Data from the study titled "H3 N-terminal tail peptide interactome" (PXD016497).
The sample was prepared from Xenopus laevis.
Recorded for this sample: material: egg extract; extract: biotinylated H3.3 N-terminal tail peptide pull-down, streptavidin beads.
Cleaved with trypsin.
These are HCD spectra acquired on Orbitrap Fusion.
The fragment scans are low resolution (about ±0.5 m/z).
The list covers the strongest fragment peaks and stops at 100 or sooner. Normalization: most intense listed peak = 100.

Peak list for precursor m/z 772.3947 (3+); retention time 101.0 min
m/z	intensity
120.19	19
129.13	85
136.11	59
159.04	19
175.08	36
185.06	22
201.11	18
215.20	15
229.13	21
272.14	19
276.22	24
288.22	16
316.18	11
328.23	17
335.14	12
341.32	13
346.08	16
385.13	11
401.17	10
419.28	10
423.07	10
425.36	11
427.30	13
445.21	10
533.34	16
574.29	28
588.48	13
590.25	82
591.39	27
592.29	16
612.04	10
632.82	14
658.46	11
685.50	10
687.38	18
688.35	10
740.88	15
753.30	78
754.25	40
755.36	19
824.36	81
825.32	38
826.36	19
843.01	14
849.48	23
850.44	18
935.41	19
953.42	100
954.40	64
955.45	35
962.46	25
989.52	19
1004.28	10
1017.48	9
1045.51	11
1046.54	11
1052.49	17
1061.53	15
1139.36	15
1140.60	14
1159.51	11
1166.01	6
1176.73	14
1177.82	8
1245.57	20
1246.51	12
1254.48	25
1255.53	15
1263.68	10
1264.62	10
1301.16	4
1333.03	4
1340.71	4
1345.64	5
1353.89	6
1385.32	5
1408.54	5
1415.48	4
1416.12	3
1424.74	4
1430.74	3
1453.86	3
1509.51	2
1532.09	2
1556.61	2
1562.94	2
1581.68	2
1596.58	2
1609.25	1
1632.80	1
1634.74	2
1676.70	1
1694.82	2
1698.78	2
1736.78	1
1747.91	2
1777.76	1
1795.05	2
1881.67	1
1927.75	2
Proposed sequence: FKPFTVEIVDSVEAYGNMLR
Chance of being right: 98%
Modifications: none
Molecular formula: C106H163N25O31S
Explained intensity: 56%
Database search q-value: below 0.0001
Peak annotations: y1 = 175.08, y2 = 288.22, y3 = 419.28, y4 = 533.34, y5 = 590.25, y6 = 753.30, y7 = 824.36, y8 = 953.42, y9 = 1052.49, y10 = 1139.36, y11 = 1254.48, y15 = 1694.82, b2 = 276.22, b7 = 849.48, b7^2 = 425.36, b8 = 962.46, b9 = 1061.53, b10 = 1176.73, b11 = 1263.68, b11^2 = 632.82, y3-H2O = 401.17, y8-H2O = 935.41, b11-H2O = 1245.57, b12-NH3 = 1345.64, Imm-Y = 136.11, y5 isotope = 591.39, y6 isotope = 754.25, y7 isotope = 825.32, y8 isotope = 954.40, b10 isotope = 1177.82, b11-H2O isotope = 1246.51, y11 isotope = 1255.53, b11 isotope = 1264.62